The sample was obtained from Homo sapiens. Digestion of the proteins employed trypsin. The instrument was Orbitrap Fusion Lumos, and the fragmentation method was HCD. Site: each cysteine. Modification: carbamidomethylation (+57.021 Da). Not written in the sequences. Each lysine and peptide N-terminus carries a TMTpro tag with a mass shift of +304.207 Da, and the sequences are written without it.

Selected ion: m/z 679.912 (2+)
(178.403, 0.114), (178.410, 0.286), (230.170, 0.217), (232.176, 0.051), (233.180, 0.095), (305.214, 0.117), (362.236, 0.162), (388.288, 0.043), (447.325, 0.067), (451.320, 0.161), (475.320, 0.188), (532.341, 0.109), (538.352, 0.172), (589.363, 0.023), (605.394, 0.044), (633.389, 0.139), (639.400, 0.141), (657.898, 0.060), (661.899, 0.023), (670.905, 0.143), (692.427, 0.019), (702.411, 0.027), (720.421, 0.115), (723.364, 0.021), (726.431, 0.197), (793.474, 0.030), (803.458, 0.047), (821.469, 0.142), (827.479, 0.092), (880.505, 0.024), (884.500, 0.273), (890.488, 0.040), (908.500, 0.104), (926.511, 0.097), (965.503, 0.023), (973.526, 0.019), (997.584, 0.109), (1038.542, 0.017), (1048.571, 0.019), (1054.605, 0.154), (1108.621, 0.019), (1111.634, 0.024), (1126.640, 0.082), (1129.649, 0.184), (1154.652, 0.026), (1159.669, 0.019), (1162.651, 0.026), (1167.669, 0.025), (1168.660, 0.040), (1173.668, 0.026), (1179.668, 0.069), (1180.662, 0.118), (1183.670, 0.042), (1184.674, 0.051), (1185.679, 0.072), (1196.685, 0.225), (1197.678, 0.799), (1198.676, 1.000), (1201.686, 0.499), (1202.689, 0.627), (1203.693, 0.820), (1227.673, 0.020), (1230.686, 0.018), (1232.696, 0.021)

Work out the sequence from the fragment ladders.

Taking the precursor at m/z 679.912 with its charge of 2+, we get a neutral mass of 1357.809 Da.

For the y series, read from the C-terminus and start from water plus a proton (19.018):
y1 451.320: +432.302 = K(+304.21)
y2 538.352: +87.032 = S
y3 639.400: +101.048 = T
y4 726.431: +87.031 = S
y5 827.479: +101.048 = T
y6 884.500: +57.021 = G
y7 997.584: +113.084 = L/I
From the final y ion to the full peptide (MH+): 361.23 = G with the terminal +304.21

b ladder as read from the N-terminus, with a proton (1.007) as the base:
b1 362.236: +361.229 = G with the terminal +304.21
b2 475.320: +113.084 = L/I
b3 532.341: +57.021 = G
b4 633.389: +101.048 = T
b5 720.421: +87.032 = S
b6 821.469: +101.048 = T
b7 908.500: +87.031 = S
From the last b ion up to MH+ less water: 432.31 = K(+304.21)

Result: GLGTSTSK, 1357.806 Da (calculated). The steps do not tell L from I, so the letters chosen there are not shown by the ladders.

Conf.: 99%
Matched peaks: tag ion (305.214); b1+ (362.236); a2+ (447.325); y1+ (451.320); b2+ (475.320); b3+ (532.341); y2+ (538.352); a4+ (605.394); b4+ (633.389); y3+ (639.400); prec-H2O++ (670.905); a5+ (692.427); b5-H2O+ (702.411); b5+ (720.421); y4+ (726.431); a6+ (793.474); b6-H2O+ (803.458); b6+ (821.469); y5+ (827.479); a7+ (880.505); y6+ (884.500); b7-H2O+ (890.488); b7+ (908.500); y7+ (997.584)